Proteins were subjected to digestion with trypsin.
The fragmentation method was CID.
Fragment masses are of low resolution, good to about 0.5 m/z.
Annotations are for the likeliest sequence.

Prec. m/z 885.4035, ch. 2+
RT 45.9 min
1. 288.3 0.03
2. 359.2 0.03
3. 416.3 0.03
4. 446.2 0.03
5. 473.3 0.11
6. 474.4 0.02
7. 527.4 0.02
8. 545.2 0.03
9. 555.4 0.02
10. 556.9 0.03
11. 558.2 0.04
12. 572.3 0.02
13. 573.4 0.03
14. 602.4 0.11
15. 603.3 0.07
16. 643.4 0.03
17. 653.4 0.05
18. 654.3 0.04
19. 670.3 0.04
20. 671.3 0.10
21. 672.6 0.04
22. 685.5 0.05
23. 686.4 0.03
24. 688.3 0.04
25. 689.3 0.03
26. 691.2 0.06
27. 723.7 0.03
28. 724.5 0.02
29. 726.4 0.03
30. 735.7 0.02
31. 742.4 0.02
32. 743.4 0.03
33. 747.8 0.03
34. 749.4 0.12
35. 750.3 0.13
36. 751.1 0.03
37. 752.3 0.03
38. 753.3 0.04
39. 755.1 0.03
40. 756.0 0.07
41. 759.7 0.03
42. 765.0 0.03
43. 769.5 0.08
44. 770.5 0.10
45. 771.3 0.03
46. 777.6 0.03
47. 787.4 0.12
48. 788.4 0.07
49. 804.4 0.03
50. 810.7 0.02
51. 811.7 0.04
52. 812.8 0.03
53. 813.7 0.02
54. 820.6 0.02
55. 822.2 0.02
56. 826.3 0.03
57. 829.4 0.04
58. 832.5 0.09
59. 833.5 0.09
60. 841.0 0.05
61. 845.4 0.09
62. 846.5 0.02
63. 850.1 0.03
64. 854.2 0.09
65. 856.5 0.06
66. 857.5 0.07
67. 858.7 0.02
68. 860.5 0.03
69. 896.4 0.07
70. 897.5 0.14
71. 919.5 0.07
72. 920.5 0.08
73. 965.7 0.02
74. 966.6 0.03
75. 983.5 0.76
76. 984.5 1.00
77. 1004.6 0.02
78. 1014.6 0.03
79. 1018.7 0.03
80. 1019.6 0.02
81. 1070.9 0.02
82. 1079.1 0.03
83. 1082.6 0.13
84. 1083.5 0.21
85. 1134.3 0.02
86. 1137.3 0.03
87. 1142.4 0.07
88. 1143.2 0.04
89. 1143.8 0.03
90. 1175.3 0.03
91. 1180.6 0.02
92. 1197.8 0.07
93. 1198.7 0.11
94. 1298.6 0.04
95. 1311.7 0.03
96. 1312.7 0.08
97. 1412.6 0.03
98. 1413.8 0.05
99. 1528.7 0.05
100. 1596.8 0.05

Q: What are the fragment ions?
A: 288.3 y2, 359.2 y3, 416.3 y4, 473.3 y5, 602.4 y6, 749.4 y7, 896.4 y8, 983.5 y9, 1082.6 y10, 1311.7 y12, 1412.6 y13, 573.4 b5, 688.3 b6, 787.4 b7, 1180.6 y11-17, 670.3 b6-18, 671.3 b6-17, 769.5 b7-18, 770.5 b7-17, 857.5 b8-17, 545.2 a5, 474.4 y5 M+1, 771.3 b7-17 M+1, 788.4 b7 M+1

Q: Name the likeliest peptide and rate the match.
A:
* LEDTNDVSFM[Oxidation]EGGALR	secure

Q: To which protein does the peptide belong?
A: Metal transporter CNNM2 (Cnnm2, Q3TWN3, Mus musculus), residues 79 to 94; it is shared, with other genes numbering 1.

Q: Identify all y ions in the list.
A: y2, y3, y4, y5, y6, y7, y8, y9, y10, y12 and y13.